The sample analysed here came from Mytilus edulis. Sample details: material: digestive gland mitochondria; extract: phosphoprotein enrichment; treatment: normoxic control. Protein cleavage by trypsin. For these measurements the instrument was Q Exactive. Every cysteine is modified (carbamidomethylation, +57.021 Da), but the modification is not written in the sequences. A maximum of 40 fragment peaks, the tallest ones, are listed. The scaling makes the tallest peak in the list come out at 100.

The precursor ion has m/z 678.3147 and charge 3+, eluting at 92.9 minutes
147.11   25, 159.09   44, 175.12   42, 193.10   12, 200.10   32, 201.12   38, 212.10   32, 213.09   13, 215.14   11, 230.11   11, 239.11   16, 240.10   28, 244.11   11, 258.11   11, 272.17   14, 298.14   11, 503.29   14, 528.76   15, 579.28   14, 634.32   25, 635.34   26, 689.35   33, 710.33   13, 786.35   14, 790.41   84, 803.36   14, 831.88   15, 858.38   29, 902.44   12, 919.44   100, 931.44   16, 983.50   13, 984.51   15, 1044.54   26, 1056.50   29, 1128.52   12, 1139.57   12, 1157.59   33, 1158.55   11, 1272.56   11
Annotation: W immonium 159.09; y1 175.12; a2 230.11; int. TH 239.11; b2-18 240.10; int. GW 244.11; b2 258.11; y4 503.29; y9^2+ 528.76; y10^2+ 579.28; y6 689.35; y12^2+ 710.33; y7 790.41; y13^2+ 803.36; y14^2+ 831.88; b7-18 858.38; y8 919.44; y9 1056.50; y11 1272.56
Call: QEIGWFDTHETGELNTR - firm
Molecular formula: C88H129N25O31 | Precursor mass error: -3.1 ppm | Explained intensity: 57% | Backbone bonds with an ion: 12 of 16 | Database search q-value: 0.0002 | Protein: ABCB1 (MEDL_43355, A0A8S3TG91) | Protein positions: 236-252 | Species: Mytilus edulis | Precursor neutral mass: 2031.922 Da | Residues whose order the peaks leave open: Q1-E2, G12-E13, L14-T16